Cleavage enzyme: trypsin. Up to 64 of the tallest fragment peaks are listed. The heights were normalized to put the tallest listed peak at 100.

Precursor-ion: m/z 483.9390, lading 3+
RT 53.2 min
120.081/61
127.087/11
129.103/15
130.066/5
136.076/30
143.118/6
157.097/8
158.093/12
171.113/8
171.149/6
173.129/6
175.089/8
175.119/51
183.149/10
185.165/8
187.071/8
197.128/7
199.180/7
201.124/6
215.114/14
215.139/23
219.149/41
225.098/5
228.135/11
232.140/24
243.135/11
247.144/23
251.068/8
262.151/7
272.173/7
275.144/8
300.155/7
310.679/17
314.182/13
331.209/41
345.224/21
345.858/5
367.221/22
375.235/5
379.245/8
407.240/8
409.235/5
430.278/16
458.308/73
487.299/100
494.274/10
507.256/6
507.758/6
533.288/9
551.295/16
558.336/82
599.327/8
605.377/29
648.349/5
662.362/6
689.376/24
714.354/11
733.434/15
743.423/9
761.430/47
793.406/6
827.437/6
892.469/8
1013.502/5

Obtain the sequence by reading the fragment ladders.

The precursor appears at m/z 483.9390 with charge 3+; its neutral mass is 1448.795 Da.

From the C-terminus, the y series, with water plus one proton (19.018) as its origin:
y1 175.119: +156.101 = R
y2 232.140: +57.021 = G
y3 331.209: +99.069 = V
y4 430.278: +99.069 = V
y5 487.299: +57.021 = G
y6 558.336: +71.037 = A
y7 689.376: +131.040 = M
From the end of the y ladder to the whole peptide (MH+): 760.43 = an unread stretch

b-ion series, N-terminus onward, starting at 1.007 (a proton):
b? 157.097: +156.090 = a gap (could be R, or G + V, in either order)
b? 407.240: +250.143 = a gap (could be H + L/I, in either order)
b? 494.274: +87.034 = S
b? 551.295: +57.021 = G
b? 648.349: +97.054 = P
b? 761.430: +113.081 = L/I
b? 892.469: +131.039 = M

What the steps support is <gap 156.090><gap 250.143>SGPLMAGVVGR; they leave the rest open. L stands for leucine or isoleucine, which have the same mass.

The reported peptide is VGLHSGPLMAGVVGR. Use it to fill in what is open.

- VG: calculated 156.090, observed 156.090
- LH: calculated 250.143, observed 250.143
Peptide mass: 1448.792 Da (calculated).

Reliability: almost certain, 99%
Interpreted peaks:
a_2+: 129.103
int. GL-CO: 143.118
b_2+: 157.097
y_1-NH3+: 158.093
int. GL: 171.113
y_1+: 175.119
y_2-NH3+: 215.114
int. HS: 225.098
int. AGV: 228.135
y_2+: 232.140
y_3-NH3+: 314.182
y_3+: 331.209
a_4+: 379.245
b_4+: 407.240
y_4+: 430.278
y_5+: 487.299
b_5+: 494.274
b_6-H2O+: 533.288
b_6+: 551.295
y_6+: 558.336
b_7+: 648.349
y_7+: 689.376
a_8+: 733.434
b_8-H2O+: 743.423
b_8+: 761.430
b_9+: 892.469